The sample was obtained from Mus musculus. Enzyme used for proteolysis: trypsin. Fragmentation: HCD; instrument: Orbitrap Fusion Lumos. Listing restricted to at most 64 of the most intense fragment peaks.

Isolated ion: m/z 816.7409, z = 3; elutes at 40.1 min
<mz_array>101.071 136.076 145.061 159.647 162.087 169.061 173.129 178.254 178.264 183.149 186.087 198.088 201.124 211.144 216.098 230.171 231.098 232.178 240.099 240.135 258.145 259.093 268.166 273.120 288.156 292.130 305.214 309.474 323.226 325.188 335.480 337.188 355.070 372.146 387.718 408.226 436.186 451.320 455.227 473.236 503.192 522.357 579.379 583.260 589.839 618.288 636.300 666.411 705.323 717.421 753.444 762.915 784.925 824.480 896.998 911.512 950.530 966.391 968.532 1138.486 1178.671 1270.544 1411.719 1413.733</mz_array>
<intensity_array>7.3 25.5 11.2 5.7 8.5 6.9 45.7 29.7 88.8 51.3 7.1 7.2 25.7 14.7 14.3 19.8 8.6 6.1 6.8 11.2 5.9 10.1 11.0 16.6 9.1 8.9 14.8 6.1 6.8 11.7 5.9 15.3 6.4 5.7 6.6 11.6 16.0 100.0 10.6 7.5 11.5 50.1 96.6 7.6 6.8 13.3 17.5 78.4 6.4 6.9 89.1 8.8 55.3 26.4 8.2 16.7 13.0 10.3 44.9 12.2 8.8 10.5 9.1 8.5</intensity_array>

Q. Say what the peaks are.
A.
y1+: 451.320
y2+: 522.357
y3+: 579.379
y4+: 666.411
y5+: 753.444
y6+: 824.480
y7+: 911.512
y8+: 968.532
y10+: 1178.671
y10++: 589.839
b2+: 201.124
b3+: 288.156
b5+: 473.236
b6+: 636.300
b12+: 1270.544
y8-H2O+: 950.530
b5-H2O+: 455.227
b6-H2O+: 618.288
b7-H2O+: 705.323
b9-H2O+: 966.391
b11-H2O+: 1138.486
a2+: 173.129
internal-SG: 145.061
internal-PI-CO: 183.149
internal-GQ: 186.087
internal-TN-H2O: 198.088
internal-PI: 211.144
internal-TN: 216.098
internal-LSG-H2O: 240.135
internal-LSG: 258.145
internal-PIG: 268.166
internal-SGQ: 273.120
internal-QY: 292.130
internal-NPI: 325.188
internal-SGQY: 436.186
Q immonium: 101.071
Y immonium: 136.076
cleaved tag: 305.214

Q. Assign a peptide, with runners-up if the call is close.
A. SLSGQYSC(cam)TATNPIGSASSGAK(tmtpro) (confidence 99%)

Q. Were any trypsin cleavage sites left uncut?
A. The peptide contains none.